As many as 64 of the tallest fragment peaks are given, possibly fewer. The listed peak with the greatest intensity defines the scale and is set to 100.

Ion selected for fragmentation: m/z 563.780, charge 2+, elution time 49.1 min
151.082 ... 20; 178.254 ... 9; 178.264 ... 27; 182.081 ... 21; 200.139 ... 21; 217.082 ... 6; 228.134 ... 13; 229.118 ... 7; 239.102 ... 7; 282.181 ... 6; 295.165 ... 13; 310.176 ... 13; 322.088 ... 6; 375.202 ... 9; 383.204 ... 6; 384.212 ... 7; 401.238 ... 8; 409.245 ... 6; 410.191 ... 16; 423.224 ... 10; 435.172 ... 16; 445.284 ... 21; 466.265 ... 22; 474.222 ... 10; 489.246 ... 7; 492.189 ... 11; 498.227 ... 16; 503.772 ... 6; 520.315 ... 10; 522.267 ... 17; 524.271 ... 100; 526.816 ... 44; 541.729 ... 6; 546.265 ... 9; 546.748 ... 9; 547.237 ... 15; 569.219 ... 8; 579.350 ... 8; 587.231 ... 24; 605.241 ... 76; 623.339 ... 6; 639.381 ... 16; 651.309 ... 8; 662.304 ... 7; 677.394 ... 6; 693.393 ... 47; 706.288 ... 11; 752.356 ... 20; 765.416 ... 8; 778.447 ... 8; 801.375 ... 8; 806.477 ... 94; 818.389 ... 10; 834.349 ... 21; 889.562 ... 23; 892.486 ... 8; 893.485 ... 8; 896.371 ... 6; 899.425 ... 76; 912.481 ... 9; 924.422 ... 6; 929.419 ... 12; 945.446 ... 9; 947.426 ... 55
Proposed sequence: NIFTEPYSR 0.85
Calculated mass: 1125.5455 Da
Taxon: Homo sapiens
Measured neutral mass: 1125.545 Da
Residues whose order the peaks leave open: N1-I2, P6-R9
Identified fragments: 200.139 is a2, 228.134 is b2, 375.202 is b3, 522.267 is y4, 651.309 is y5, 752.356 is y6, 899.425 is y7

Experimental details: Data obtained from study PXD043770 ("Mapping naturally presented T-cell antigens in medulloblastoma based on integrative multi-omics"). Species of origin: Homo sapiens. Sample details: material: brain tumor tissue; clinical group: medulloblastoma; extract: HLA class I immunoprecipitation (W6/32). The peptides were measured without protease digestion. Instrument = Orbitrap Fusion Lumos; fragmentation = CID.